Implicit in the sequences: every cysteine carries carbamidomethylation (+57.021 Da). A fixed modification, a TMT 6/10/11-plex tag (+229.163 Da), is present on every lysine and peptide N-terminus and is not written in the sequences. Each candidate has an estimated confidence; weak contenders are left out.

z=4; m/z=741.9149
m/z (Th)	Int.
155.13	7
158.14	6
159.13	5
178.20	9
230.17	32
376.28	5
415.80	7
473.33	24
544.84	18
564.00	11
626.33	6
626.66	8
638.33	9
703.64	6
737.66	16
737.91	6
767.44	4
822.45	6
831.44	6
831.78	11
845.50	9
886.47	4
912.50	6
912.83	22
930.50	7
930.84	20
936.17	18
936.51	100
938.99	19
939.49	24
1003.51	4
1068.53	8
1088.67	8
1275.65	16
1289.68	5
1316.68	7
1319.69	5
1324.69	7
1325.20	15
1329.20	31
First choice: GEKEEEDKEDEEKPK (fairly confident, 90%)
PTMs: only the fixed ones
Error: -0.3 ppm
Intensity explained: 45%
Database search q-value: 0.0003
Taxon: Mus musculus
Measured neutral mass: 2963.630 Da
Peak identities: 376.28 [y1 +K] | 473.33 [y2 +P] | 415.80 [y3++ +K] | 1088.67 [y5 +EE] | 544.84 [y5++] | 845.50 [y8++ +KED] | 564.00 [y8+++] | 1275.65 [b7] | 638.33 [b7++] | 938.99 [b10++ +KED] | 626.33 [b10+++] | 1003.51 [b11++ +E] | 831.44 [b13+++ +EK] | 737.66 [precursor-NH3++++] | 230.17 [whole tag] | 626.66 [b10+++ 13C] | 737.91 [precursor-NH3++++ 13C] | 831.78 [b13+++ 13C] | 939.49 [b10++ 13C]

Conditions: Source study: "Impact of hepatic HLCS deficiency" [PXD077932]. Source species: Mus musculus. Conditions of this sample: run type: fraction series; material: liver; genotype: Hlcs floxed; time: 24 h fasted; tmt mix: eGFP-injected control and iCre-injected Hlcs liver knockout; fraction: 16. Digestion of the proteins employed trypsin. Spectra were recorded on Orbitrap Fusion Lumos using HCD fragmentation.